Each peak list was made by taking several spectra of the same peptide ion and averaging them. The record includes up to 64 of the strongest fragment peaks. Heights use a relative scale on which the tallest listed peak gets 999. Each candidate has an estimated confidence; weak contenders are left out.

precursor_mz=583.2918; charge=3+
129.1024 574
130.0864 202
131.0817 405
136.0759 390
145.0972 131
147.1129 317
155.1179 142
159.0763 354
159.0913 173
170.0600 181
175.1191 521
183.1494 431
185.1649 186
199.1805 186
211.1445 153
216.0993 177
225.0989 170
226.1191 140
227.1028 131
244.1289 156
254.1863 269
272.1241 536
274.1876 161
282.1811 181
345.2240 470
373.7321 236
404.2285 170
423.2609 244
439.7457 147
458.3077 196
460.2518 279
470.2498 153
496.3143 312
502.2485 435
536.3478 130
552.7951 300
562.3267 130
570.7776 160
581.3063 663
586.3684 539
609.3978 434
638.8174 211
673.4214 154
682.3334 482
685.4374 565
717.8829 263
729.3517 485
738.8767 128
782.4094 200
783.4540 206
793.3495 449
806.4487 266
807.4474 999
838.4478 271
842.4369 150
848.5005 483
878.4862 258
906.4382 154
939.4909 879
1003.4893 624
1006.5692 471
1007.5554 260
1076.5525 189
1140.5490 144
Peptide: GDVISDGPEAPH[+57.0215]DILR
Est. probability: 85%
Could also be: GDVISDGPEAPHD[+57.0215]ILR (confidence 10%)
Positional isomers that this scan does not fully resolve.
Calculated mass: 1746.8537 Da; Source protein: DNA-directed RNA polymerase subunit beta' (rpoC, P0A8T7); Taxon: Escherichia coli
Peak identities for the leading candidate:
807.45  y6
581.31  y10²⁺
272.12  b3
175.12  y1
682.33  y12²⁺
552.80  y9²⁺
878.49  y7
638.82  y11²⁺
404.23  y6²⁺
244.13  a3
439.75  y7²⁺
738.88  y13²⁺

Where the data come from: Species: Escherichia coli. MS2 fragmentation method: HCD.